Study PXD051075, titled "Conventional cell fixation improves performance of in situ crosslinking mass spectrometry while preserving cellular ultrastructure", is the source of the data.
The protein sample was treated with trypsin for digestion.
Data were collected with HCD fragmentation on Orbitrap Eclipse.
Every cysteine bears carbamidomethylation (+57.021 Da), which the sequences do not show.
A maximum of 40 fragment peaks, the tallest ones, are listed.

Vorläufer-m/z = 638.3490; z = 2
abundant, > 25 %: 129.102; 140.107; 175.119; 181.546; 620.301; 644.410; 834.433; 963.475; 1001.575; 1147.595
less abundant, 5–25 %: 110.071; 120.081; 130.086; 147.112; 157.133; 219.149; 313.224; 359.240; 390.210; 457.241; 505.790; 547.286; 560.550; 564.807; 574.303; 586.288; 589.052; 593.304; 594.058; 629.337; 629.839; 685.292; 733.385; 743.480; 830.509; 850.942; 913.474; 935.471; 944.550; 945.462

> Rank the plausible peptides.
KK(+56.03)ETITESAGR [probable, 90%]

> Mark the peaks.
175.119,y1+
313.224,b2+
390.210,y4+
574.303,y10++
620.301,y6+
629.839,precursor-NH3++
733.385,y7+
834.433,y8+
945.462,y9-H2O+
963.475,y9+
1147.595,y10+

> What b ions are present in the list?
b2.